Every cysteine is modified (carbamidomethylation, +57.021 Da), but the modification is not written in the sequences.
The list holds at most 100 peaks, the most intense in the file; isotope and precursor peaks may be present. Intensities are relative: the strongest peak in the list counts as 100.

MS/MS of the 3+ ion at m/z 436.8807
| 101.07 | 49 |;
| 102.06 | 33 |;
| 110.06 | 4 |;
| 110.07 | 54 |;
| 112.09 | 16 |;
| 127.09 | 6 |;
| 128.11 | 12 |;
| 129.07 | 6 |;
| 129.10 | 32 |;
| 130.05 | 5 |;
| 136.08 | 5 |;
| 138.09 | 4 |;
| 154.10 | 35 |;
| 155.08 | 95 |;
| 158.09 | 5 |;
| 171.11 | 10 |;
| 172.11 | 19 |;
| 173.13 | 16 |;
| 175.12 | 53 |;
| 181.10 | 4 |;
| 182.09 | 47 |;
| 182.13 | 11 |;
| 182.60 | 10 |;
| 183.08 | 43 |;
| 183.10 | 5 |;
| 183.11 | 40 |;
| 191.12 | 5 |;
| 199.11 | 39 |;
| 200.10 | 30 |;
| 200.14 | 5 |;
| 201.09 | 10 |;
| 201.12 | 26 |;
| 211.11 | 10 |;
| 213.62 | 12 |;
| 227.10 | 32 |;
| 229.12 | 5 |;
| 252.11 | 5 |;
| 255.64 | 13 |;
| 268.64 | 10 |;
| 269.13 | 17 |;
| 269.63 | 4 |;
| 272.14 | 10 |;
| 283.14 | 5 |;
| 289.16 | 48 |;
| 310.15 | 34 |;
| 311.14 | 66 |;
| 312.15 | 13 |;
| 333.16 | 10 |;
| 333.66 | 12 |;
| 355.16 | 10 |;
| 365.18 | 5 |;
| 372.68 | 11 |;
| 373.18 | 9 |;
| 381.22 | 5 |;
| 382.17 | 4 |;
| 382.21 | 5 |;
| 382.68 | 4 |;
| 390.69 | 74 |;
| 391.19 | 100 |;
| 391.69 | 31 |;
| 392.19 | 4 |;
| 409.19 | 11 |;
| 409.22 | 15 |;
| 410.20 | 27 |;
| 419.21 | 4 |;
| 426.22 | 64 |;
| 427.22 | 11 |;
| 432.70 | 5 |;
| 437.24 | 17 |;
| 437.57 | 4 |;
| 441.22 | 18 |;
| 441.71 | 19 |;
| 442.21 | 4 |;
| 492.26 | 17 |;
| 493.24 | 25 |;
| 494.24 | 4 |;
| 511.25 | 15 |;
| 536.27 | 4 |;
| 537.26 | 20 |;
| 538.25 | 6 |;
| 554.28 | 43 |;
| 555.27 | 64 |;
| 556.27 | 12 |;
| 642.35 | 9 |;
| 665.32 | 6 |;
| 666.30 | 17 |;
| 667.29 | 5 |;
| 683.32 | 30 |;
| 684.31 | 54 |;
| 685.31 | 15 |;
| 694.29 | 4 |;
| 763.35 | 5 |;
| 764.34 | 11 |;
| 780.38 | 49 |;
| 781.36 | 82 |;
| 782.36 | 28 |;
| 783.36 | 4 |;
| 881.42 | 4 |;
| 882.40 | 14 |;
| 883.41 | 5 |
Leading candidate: QAQVTPEQHNR as its M+1 isotope
P(correct): 20%
Alternatives: QAQVTPEQ(+0.98)HNR (confidence 20%); QAQ(+0.98)VTPEQHNR (confidence 5%)
Peak assignments (first sequence): y1 at 175.12 | y2 at 289.16 | y3 at 426.22 | y3^2+ at 213.62 | y4 at 554.28 | y5 at 683.32 | y6 at 780.38 | y6^2+ at 390.69 | y7 at 881.42 | y7^2+ at 441.22 | b2 at 200.10 | y1-17 at 158.09 | y2-17 at 272.14 | y3-17 at 409.19 | y4-18 at 536.27 | y4-17 at 537.26 | y4-17^2+ at 269.13 | y5-18 at 665.32 | y5-17 at 666.30 | y5-18^2+ at 333.16 | y5-17^2+ at 333.66 | y6-17 at 763.35 | y7-17^2+ at 432.70 | b2-18 at 182.09 | b2-17 at 183.08 | b3-18 at 310.15 | b3-17 at 311.14 | b4-18 at 409.22 | b4-17 at 410.20 | b5-17 at 511.25 | a1 at 101.07 | a2 at 172.11 | int TP-28 at 171.11 | int VT-28 at 173.13 | int TP-18 at 181.10 | int VT-18 at 183.11 | int TP at 199.11 | int VT at 201.12 | int PE at 227.10 | int HN at 252.11 | int PEQ at 355.16 | int VTPE at 427.22 | imm E at 102.06 | imm H at 110.07 | imm R-17 at 112.09 | y4-17^2+ iso1 at 269.63

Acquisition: Organism(s): Neurospora crassa. Sample conditions: strain: FGSC 2489; genotype: wild type; medium: Vogel's salts, pre-grown on 2% sucrose; treatment: D-xylose; dose: 2 mM; time: 2 minute. The protease here was trypsin. The mass spectrometer used for acquisition was Q Exactive.